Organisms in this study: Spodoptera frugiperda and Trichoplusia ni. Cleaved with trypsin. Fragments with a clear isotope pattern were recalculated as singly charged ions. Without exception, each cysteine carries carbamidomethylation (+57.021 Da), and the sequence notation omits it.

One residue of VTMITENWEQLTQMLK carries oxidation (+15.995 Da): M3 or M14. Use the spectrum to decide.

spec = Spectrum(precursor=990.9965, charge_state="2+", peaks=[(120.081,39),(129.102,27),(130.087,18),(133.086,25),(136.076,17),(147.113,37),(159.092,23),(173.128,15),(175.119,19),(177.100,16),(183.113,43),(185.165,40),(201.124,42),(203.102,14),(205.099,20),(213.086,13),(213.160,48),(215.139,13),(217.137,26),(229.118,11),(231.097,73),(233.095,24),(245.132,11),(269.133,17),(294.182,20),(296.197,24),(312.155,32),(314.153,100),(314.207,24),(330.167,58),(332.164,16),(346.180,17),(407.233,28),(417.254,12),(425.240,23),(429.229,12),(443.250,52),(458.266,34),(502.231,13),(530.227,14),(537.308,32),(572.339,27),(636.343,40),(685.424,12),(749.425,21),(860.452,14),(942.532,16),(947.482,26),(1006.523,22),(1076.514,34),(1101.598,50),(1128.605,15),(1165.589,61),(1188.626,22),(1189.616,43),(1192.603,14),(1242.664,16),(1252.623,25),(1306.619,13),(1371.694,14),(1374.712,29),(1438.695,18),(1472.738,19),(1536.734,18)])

The residue carrying it is M14: VTMITENWEQLTQM[Oxidation]LK. Judged by y3 at 407.233, y5 at 636.343 and y8 at 1006.523, the fit is to M14 and not to M3.

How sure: 0.99
Assignments: 147.11 y1 +K | 407.23 y3 +M[Oxidation]L | 636.34 y5 +TQ | 749.43 y6 +L | 1006.52 y8 +EQ | 1192.60 y9 +W | 1536.73 y12 +TEN | 201.12 b2 +VT | 332.16 b3 +M | 129.10 y1-18 | 130.09 y1-17 | 572.34 y5-64 | 685.42 y6-64 | 860.45 y7-17 | 942.53 y8-64 | 1128.61 y9-64 | 1371.69 y11-64 | 1472.74 y12-64 | 183.11 b2-18 | 314.15 b3-18 | 173.13 a2 | 346.18 internal-TMI | 159.09 imm(W)